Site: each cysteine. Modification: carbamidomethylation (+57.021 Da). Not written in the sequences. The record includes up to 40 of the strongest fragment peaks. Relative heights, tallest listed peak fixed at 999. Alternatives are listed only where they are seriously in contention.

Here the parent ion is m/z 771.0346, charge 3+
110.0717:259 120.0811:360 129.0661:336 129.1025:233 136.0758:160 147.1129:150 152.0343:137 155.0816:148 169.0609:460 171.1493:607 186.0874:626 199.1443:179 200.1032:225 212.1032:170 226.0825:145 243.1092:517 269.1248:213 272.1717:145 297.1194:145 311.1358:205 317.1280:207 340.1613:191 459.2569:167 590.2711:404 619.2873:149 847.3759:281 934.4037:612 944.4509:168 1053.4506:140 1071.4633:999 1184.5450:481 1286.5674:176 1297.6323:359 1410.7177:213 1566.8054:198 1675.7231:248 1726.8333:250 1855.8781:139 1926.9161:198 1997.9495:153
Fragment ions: 1071.4633 = y10, 186.0874 = b2, 934.4037 = y9, 243.1092 = b3, 1184.5450 = y11, 169.0609 = b2-NH3, 590.2711 = y5, 1297.6323 = y12, 129.0661 = int(GA), 847.3759 = y8, 110.0717 = imm(H), 1726.8333 = y16, 200.1032 = int(GAA), 1410.7177 = y13, 317.1280 = int(CGV), 1566.8054 = y15, 1926.9161 = y18, 1997.9495 = y19, 272.1717 = y2, 226.0825 = b3-NH3, 297.1194 = b4-NH3, 1053.4506 = y10-H2O, 1855.8781 = y17
Assignment: GQGAAAECGVLLLHSAADCSAPR
Confidence in the match: 99%
Modified residues: only the fixed ones
Elemental formula: C94H155N31O33S2
Precursor mass error: -1.1 ppm
Intensity explained: 67%

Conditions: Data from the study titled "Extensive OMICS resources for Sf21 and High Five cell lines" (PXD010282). The study's record names Spodoptera frugiperda and Trichoplusia ni. Sample conditions: strain: Sf21; material: cells; extract: tryptic peptides, high pH reversed-phase prefractionated; method: MaxQuant Andromeda peak list, HCD FTMS. Proteins were subjected to digestion with trypsin. Peaks come from MaxQuant's processed lists, in which most multiply charged fragments are given as 1+.